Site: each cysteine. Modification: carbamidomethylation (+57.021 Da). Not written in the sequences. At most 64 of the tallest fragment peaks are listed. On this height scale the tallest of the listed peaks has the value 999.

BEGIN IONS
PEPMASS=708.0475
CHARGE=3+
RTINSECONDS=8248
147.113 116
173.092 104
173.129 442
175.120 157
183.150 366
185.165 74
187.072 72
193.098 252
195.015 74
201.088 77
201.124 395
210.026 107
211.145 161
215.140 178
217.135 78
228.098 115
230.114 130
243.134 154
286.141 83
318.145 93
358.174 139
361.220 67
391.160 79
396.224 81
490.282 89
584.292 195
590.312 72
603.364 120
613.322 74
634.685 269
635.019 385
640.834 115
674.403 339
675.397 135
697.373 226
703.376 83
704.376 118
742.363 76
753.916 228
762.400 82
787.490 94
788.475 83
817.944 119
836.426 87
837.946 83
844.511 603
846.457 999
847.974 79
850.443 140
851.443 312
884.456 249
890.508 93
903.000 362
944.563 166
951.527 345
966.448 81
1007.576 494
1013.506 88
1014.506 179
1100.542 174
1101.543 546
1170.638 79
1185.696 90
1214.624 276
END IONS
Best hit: GYPIGQILIPGRDEGHMLR
Estimated confidence: 99%
Calculated monoisotopic mass: 2121.1153 Da | Error: +2.5 ppm | Explained intensity: 35% | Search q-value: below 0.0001
Identified fragments:
175.120,y1+ +R
613.322,y5+
742.363,y6+ +E
1013.506,y8+ +RD
584.292,y10++ +PG
640.834,y11++ +I
697.373,y12++ +L
753.916,y13++ +I
817.944,y14++ +Q
846.457,y15++ +G
903.000,y16++ +I
951.527,y17++ +P
634.685,y17+++
318.145,b3+ +GYP
837.946,y15-NH3++
193.098,a2+
396.224,int. PIGQ
635.019,y17+++ M+1

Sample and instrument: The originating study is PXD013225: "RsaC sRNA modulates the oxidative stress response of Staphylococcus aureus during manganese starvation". Source organism: Staphylococcus aureus. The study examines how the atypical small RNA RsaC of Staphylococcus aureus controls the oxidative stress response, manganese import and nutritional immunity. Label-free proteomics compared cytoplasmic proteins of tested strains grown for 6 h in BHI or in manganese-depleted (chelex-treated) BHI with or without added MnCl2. Conditions of this sample: material: cytoplasmic proteins; method: label-free nanoLC-MS/MS. Enzyme: trypsin.